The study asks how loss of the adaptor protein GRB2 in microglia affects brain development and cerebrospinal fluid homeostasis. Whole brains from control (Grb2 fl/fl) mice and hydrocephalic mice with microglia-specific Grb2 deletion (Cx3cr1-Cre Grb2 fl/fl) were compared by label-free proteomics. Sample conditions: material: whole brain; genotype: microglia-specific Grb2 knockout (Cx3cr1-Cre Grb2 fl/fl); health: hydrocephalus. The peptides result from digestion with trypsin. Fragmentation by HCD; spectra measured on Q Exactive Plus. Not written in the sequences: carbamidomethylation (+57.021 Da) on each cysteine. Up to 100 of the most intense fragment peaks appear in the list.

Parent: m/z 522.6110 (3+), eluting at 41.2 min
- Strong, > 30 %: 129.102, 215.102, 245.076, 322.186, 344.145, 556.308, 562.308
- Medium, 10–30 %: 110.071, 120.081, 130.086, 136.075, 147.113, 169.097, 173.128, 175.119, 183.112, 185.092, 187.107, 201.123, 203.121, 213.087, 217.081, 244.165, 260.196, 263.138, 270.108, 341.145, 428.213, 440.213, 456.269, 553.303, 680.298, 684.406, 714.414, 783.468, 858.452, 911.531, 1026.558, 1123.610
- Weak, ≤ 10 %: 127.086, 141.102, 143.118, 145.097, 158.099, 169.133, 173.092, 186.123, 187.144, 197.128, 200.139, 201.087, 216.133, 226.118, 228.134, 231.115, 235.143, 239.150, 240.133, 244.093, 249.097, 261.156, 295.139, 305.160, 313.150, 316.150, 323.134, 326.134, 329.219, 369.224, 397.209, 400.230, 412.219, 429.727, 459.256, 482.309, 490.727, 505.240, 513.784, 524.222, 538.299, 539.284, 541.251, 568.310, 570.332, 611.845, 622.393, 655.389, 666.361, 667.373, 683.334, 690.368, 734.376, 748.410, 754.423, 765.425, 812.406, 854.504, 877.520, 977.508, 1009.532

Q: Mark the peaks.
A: 129.102 y1-18 | 130.086 y1-17 | 147.113 y1 | 169.133 internal VP-28 | 173.092 y3-17(2+) | 185.092 internal PD-28 | 187.107 a2 | 197.128 internal VP | 213.087 internal PD | 215.102 b2 | 217.081 internal DE-28 | 228.134 internal GAV | 244.093 internal DGA | 245.076 internal DE | 261.156 y2 | 270.108 internal PDG | 295.139 internal PTN-18 | 313.150 internal PTN | 316.150 a3 | 326.134 b3-18 | 341.145 internal PDGA | 344.145 b3 | 440.213 internal PDGAV | 456.269 y9(2+) | 459.256 y4 | 513.784 y10(2+) | 538.299 y5-18 | 539.284 y5-17 | 553.303 y11-18(2+) | 556.308 y5 | 562.308 y11(2+) | 568.310 internal PDGAVK | 611.845 y12(2+) | 667.373 y6-17 | 684.406 y6 | 783.468 y7 | 854.504 y8 | 911.531 y9 | 1009.532 y10-17 | 1026.558 y10 | 1123.610 y11

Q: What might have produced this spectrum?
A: VDEVPDGAVKPPTNK
Reliability: secure, 99%
Other candidates: -

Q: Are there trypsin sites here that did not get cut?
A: Zero.

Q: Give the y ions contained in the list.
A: y1, y2, y4, y5, y6, y7, y8, y9, y10, y11 and y12.